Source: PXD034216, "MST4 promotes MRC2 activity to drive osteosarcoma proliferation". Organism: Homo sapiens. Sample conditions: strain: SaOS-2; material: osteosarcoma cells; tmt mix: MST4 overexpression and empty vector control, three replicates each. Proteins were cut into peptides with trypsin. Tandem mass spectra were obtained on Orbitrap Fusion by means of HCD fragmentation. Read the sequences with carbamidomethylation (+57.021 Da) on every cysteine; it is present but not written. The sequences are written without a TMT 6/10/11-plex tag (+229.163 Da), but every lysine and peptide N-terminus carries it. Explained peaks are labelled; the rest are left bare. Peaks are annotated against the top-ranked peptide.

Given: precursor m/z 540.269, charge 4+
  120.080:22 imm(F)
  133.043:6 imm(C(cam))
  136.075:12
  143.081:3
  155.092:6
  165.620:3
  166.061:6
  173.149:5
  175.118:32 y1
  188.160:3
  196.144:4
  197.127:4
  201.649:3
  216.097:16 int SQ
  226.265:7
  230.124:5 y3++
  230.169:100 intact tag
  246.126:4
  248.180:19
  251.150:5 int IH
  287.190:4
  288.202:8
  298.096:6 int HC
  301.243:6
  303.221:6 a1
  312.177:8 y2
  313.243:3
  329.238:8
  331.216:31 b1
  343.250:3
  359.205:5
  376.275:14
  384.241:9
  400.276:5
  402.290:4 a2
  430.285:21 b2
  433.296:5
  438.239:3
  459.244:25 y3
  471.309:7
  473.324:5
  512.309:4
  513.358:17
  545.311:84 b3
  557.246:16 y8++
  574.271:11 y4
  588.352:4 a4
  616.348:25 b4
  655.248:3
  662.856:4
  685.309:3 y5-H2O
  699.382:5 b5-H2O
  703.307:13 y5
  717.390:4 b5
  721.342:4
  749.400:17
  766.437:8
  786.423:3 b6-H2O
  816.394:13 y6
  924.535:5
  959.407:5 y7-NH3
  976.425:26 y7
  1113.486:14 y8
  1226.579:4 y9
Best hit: TVDATSQIHCIEDFHR 0.99
PTMs: only the fixed ones; Matched intensity: 69%; Bonds covered: 14 of 15; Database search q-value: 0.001; Source protein: Thyroid receptor-interacting protein 6 (TRIP6, Q15654); Position in protein: 378-393; Peptide ends: one end was not made by the enzyme; Residues the ladder does not order: S6-Q7